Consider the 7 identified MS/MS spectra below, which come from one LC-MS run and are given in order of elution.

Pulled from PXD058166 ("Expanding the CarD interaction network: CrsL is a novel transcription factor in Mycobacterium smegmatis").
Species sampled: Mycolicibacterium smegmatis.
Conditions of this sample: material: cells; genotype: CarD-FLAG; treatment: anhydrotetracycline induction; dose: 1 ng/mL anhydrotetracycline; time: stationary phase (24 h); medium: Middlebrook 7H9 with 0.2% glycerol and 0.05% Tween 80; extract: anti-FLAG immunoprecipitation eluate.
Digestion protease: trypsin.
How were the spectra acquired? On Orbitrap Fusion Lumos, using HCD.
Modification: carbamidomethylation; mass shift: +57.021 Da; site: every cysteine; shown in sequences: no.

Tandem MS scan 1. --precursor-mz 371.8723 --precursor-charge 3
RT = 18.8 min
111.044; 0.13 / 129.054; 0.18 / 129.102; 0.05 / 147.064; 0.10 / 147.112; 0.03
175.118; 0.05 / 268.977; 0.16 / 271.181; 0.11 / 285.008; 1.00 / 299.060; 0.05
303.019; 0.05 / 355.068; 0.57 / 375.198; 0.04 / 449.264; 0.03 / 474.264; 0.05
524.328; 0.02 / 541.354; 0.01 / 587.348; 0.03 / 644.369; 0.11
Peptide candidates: {"TDLQDPIRR": 0.90}
Interpreted peaks: 175.118: y(1), 541.354: y(4), 271.181: y(4)(2+), 449.264: y(7)(2+), 524.328: y(4)-17

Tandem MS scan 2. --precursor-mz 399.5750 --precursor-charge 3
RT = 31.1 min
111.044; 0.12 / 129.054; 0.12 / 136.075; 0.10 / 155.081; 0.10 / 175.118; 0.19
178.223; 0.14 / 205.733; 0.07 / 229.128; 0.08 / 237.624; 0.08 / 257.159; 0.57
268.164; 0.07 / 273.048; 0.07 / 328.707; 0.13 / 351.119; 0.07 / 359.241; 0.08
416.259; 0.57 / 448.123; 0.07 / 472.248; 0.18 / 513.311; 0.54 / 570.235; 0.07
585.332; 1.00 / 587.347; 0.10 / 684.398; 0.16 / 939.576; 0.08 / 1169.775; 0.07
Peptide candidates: {"LSRLDVPGIAR": 0.99}
Interpreted peaks: 175.118: y(1), 359.241: y(3), 416.259: y(4), 513.311: y(5), 257.159: y(5)(2+), 585.332: b(5), 684.398: b(6), 229.128: y(2)-17, 155.081: internal PG, 268.164: internal PGI, 472.248: internal SRLD

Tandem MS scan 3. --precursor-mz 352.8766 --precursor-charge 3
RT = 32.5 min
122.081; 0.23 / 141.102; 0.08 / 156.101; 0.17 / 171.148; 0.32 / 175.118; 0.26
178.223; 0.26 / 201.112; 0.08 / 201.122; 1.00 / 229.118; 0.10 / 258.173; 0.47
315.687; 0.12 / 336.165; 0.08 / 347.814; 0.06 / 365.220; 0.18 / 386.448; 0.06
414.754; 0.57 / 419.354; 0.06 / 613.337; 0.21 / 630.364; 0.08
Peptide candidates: {"DIVVDALRR": 0.99}
Interpreted peaks: 175.118: y(1), 258.173: y(4)(2+), 630.364: y(5), 315.687: y(5)(2+), 365.220: y(6)(2+), 414.754: y(7)(2+), 229.118: b(2), 613.337: y(5)-17, 201.122: a(2)

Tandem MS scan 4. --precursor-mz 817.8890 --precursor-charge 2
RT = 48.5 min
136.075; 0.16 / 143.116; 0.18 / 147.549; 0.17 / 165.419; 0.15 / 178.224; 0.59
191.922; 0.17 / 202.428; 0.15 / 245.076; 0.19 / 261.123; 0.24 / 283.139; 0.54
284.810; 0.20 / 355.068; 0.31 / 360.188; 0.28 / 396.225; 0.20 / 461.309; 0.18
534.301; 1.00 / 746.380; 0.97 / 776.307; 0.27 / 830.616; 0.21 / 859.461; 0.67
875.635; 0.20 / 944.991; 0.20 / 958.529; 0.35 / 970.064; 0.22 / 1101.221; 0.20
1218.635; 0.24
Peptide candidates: {"GDEDPYVLPDPVYR": 0.90}
Interpreted peaks: 534.301: y(4), 746.380: y(6), 859.461: y(7), 958.529: y(8), 1218.635: y(10), 776.307: b(7), 245.076: internal DE, 261.123: internal PY, 360.188: internal PYV, 136.075: immonium Y

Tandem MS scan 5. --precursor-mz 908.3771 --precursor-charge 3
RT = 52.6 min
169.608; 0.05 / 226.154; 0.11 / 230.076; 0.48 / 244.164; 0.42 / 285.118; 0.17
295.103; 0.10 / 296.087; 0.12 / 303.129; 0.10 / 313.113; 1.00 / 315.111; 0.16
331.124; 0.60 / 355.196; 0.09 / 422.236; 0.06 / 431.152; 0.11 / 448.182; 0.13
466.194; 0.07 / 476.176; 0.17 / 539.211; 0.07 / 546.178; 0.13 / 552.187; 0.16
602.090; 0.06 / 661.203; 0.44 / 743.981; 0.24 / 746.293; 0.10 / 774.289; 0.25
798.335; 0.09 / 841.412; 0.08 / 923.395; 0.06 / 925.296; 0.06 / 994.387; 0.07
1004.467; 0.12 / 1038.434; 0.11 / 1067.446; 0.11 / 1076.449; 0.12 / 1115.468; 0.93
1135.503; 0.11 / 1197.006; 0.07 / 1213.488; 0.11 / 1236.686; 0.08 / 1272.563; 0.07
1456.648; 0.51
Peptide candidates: {"DNTYPGCACDIPSHMYSFSFEPK": 0.90}
Interpreted peaks: 244.164: y(2), 841.412: y(7), 1004.467: y(8), 1135.503: y(9), 1272.563: y(10), 1456.648: y(12), 1038.434: y(17)(2+), 1115.468: y(19)(2+), 1197.006: y(20)(2+), 798.335: y(20)(3+), 230.076: b(2), 331.124: b(3), 226.154: y(2)-18, 355.196: y(3)-18, 313.113: b(3)-18, 476.176: b(4)-18, 303.129: a(3), 315.111: internal PGC, 546.178: internal PGCAC, 661.203: internal PGCACD

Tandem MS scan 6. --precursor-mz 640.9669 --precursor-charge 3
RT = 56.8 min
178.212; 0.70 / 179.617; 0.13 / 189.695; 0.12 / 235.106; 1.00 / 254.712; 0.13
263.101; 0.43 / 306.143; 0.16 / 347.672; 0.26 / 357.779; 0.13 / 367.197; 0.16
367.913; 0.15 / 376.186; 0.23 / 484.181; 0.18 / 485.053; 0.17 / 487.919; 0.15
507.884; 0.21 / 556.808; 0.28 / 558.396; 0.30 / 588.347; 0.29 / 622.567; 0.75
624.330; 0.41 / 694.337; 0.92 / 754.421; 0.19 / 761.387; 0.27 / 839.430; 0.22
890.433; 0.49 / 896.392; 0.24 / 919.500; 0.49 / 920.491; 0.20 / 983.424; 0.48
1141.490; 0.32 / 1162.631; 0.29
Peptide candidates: {"DFLAAYVSASSDPETYGK": 0.90}
Interpreted peaks: 367.197: y(3), 694.337: y(6), 347.672: y(6)(2+), 896.392: y(8), 983.424: y(9), 1141.490: y(11), 263.101: b(2), 376.186: b(3), 235.106: a(2), 306.143: internal AAY

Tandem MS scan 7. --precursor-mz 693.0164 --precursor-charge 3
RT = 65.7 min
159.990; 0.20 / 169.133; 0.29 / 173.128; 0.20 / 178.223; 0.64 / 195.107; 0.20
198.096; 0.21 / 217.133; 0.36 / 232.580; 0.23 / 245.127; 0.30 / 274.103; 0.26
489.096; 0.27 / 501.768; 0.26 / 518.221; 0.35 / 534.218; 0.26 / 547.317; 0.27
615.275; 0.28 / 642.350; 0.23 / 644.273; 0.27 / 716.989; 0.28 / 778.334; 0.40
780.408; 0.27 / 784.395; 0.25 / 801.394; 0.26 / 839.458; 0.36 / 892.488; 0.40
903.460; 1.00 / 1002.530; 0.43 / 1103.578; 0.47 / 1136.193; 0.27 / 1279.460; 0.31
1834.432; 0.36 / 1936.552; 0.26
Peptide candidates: {"SGEPFPYPVTVGYM[Oxidation]YILK": 0.90}
Interpreted peaks: 903.460: y(7), 1002.530: y(8), 501.768: y(8)(2+), 1103.578: y(9), 780.408: y(13)(2+), 274.103: b(3), 518.221: b(5), 615.275: b(6), 778.334: b(7), 839.458: y(7)-64